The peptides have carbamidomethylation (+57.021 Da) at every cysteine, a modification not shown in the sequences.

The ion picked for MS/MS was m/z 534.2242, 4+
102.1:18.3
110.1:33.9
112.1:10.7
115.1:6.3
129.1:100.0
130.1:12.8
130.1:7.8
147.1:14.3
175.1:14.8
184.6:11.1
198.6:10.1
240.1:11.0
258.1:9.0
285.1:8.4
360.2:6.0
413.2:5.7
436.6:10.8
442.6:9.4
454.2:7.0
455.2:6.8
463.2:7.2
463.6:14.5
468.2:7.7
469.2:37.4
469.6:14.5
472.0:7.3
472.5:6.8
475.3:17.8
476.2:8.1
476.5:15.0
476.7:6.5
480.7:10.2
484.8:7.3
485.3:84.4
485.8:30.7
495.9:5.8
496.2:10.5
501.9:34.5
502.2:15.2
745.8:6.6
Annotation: nothing assigned
Candidates, best first: no peptide assigned
Precursor neutral mass: 2132.868 Da

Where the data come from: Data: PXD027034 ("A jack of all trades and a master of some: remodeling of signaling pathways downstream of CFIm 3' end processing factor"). Sample source (organism): Homo sapiens. Experimental condition: material: cultured cells (cell line). MS/MS acquired on Q Exactive HF. The fragment scans are low resolution (about ±0.5 m/z).